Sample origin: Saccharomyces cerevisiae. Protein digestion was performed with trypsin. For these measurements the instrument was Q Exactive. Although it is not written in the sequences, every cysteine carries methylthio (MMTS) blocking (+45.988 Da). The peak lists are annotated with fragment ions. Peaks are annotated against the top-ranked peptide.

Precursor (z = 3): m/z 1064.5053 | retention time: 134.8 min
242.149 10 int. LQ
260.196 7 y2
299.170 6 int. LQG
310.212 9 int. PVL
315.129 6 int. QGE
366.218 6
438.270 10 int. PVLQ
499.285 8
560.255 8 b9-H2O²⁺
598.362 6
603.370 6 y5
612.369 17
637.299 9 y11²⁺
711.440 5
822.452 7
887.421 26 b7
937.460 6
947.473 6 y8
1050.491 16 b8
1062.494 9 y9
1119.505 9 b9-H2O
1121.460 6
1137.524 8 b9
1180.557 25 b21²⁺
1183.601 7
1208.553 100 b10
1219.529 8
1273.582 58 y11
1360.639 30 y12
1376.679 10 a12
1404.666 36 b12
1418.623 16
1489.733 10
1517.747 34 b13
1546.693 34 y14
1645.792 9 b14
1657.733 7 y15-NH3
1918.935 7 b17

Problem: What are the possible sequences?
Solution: (ac)-SFDRPEIYSAPVLQGESPNDDDNTEIIK (secure, 99%)